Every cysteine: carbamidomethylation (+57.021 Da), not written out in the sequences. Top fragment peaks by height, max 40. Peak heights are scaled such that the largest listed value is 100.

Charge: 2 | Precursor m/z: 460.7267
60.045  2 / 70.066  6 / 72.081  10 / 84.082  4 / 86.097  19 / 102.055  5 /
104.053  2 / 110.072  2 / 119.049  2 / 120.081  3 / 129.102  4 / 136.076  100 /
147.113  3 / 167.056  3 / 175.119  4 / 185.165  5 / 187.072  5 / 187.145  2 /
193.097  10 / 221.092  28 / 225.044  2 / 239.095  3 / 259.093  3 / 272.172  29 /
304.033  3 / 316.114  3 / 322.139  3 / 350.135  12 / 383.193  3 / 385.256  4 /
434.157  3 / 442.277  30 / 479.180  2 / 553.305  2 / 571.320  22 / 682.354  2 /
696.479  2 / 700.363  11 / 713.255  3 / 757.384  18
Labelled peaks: 175.119 is y1, 272.172 is y2, 385.256 is y3, 442.277 is y4, 571.320 is y5, 700.363 is y6, 757.384 is y7, 221.092 is b2, 350.135 is b3, 479.180 is b4, 553.305 is y5-H2O, 682.354 is y6-H2O, 193.097 is a2, 322.139 is a3, 187.072 is internal GE, 259.093 is internal EE, 316.114 is internal GEE, 70.066 is imm P, 86.097 is imm L/I, 102.055 is imm E, 136.076 is imm Y
ID: YGEEGLPR - 99%
Molecular formula: C40H61N11O14
Calculated monoisotopic mass: 919.4399 Da
Precursor error: -1.2 ppm
Intensity explained: 84%
Bonds covered: 7 of 7
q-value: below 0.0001
From protein: Glutamate synthase [NADH] (CNAG_04862, J9VXJ9)
Taxon: Cryptococcus neoformans
Measured neutral mass: 919.439 Da

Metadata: Derived from Cryptococcus neoformans VNI. Conditions of this sample: strain: clinical isolate 2807 (VNI); material: cytoplasmic protein extract of yeast cells; medium: minimal medium. Proteins were proteolysed with trypsin. The experiment used Q Exactive HF as its mass spectrometer.